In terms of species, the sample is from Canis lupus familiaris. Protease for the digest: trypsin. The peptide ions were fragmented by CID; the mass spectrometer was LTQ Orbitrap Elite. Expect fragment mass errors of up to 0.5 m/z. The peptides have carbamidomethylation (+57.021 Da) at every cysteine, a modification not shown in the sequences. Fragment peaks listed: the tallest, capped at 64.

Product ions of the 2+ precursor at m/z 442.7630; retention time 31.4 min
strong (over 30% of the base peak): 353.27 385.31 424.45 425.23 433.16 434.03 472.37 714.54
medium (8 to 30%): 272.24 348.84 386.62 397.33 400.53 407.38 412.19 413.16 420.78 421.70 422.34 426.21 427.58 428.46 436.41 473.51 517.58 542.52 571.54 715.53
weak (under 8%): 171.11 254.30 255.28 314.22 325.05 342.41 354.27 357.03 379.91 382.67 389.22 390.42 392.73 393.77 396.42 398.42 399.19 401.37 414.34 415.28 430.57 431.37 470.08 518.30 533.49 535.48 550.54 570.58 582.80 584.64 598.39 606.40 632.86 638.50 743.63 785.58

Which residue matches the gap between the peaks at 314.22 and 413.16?
The residue matching the gap of 98.94 is valine (V), residue mass 99.07.

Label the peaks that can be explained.
y2 +PR 272.24 | y3 +L 385.31 | y4 +S 472.37 | y5 +V 571.54 | y7 +VD 785.58 | b3 +VVD 314.22 | b4 +V 413.16 | y2-H2O 254.30 | a2 171.11 | precursor-H2O++ 434.03 | b4 isotope 414.34 | y4 isotope 473.51

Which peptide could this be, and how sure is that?
VVDVSLPR - high

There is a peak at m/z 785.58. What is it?
The peak at m/z 785.58 is assigned to y7, which represents the last 7 residues (VDVSLPR), charge 1+.